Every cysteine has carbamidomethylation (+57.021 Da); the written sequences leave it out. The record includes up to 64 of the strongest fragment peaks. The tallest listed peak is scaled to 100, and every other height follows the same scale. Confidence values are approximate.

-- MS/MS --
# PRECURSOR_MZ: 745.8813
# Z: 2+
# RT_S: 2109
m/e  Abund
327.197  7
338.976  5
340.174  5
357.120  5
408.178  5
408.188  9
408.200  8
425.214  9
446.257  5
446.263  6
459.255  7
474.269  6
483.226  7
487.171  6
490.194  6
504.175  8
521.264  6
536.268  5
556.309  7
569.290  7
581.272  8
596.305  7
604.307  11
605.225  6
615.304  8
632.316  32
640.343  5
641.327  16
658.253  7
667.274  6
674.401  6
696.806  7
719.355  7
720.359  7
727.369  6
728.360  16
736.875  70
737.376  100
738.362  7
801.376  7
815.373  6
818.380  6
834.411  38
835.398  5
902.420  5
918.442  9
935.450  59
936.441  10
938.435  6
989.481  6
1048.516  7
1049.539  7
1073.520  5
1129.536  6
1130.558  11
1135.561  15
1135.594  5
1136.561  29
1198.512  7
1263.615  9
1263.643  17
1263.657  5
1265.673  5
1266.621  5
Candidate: QVQSLTCEVDALK, secure, 99%
Theoretical neutral mass: 1489.7446 Da
Precursor error: +2.3 ppm
Share of listed intensity explained: 49%
Bonds covered: 6 of 12
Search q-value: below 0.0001
Order not shown by the fragments: Q1-V2, C7-V9, D10-K13
What each peak is: [(425.214, "b4-18"), (446.263, "y4"), (490.194, "int TCEV"), (504.175, "int CEVD"), (556.309, "b5"), (632.316, "y11^2+"), (736.875, "parent-18^2+"), (737.376, "parent-17^2+"), (834.411, "y7"), (935.450, "y8"), (1048.516, "y9"), (1135.561, "y10"), (1263.615, "y11")]

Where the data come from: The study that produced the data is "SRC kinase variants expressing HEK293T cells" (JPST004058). The sample was taken from Homo sapiens. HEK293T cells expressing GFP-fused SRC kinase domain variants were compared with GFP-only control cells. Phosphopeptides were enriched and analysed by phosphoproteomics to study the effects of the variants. Experimental condition: strain: HEK293T; material: cell lysate; extract: TiO2 phosphopeptide enrichment. Proteins were proteolysed with trypsin.